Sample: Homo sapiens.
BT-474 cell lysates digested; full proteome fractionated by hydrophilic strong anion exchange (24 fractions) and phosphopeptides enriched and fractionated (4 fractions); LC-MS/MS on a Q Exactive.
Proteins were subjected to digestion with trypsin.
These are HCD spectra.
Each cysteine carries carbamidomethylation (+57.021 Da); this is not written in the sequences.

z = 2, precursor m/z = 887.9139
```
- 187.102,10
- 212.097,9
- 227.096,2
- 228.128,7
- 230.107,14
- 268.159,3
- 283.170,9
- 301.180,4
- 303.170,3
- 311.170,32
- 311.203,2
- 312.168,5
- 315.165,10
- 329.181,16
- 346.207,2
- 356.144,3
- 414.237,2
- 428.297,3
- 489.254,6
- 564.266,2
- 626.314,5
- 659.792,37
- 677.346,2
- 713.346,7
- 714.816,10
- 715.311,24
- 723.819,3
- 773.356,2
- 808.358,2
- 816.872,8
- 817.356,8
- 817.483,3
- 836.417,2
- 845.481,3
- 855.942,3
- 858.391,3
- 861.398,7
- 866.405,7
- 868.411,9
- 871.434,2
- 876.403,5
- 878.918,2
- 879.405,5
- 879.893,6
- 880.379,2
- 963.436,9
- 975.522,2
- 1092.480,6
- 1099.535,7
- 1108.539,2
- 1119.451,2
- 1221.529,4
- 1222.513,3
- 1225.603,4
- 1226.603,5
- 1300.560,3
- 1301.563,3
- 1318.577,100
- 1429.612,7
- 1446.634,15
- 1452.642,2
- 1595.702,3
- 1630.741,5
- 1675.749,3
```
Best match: (carb)-VSVQPEESYSHWQR (prob. 99%)
Modifications: carbamylation on the N-terminus | Mass error: +3.5 ppm | Cleavages seen: 11 of 13 | Taxon: Homo sapiens | Precursor neutral mass: 1773.813 Da
Labelled peaks: [(311.170, "b3-H2O"), (315.165, "internal SVQ"), (329.181, "b3"), (356.144, "internal PEE"), (489.254, "y3"), (626.314, "y4"), (659.792, "y10++"), (713.346, "y5"), (714.816, "y11-H2O++"), (715.311, "y11-NH3++"), (723.819, "y11++"), (773.356, "y12++"), (808.358, "y13-NH3++"), (816.872, "y13++"), (858.391, "y6-H2O"), (876.403, "y6"), (963.436, "y7"), (1092.480, "y8"), (1221.529, "y9"), (1300.560, "y10-H2O"), (1301.563, "y10-H2O M+1"), (1318.577, "y10"), (1429.612, "y11-NH3"), (1446.634, "y11")]